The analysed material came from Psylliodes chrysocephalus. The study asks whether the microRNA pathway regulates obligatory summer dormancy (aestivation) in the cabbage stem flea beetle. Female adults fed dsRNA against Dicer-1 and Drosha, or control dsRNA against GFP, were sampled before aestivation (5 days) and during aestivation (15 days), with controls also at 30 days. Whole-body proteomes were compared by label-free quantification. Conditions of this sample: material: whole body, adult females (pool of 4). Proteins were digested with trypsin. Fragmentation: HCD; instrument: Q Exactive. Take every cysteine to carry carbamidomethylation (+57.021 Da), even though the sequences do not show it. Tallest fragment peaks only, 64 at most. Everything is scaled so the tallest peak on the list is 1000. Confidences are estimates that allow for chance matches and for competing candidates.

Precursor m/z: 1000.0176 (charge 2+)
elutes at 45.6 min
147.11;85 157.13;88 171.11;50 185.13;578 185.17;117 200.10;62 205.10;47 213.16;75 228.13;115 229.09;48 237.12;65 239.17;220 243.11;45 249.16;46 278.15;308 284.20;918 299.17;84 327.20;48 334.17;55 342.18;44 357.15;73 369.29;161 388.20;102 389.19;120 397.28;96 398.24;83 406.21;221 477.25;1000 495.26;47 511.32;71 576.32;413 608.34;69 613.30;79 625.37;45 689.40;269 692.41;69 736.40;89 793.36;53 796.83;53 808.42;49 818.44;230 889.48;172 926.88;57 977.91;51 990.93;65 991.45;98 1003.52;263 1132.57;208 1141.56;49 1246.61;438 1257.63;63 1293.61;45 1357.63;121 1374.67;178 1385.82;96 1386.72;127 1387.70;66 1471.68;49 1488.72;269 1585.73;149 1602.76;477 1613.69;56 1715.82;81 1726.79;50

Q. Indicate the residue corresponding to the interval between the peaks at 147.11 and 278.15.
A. The residue mass of methionine (M) is 131.04, which matches the gap of 131.04.

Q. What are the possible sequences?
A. LAVINNQNENAELVAQMK - almost certain

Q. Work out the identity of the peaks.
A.
147.11,y1
157.13,a2
171.11,internal AV
185.13,b2
185.17,internal VI-CO
200.10,internal AQ
213.16,internal VI
228.13,internal IN
229.09,internal NN
243.11,internal NQ
278.15,y2
284.20,b3
299.17,internal VAQ
327.20,internal VIN
342.18,internal INN
357.15,internal NNQ
369.29,a4
388.20,y3-H2O
389.19,y3-NH3
397.28,b4
406.21,y3
477.25,y4
511.32,b5
576.32,y5
608.34,b6-NH3
625.37,b6
689.40,y6
736.40,b7-NH3
793.36,y14-NH3++
818.44,y7
889.48,y8
1003.52,y9
1132.57,y10
1246.61,y11
1293.61,b12-NH3
1357.63,y12-NH3
1374.67,y12
1471.68,y13-NH3
1488.72,y13
1585.73,y14-NH3
1602.76,y14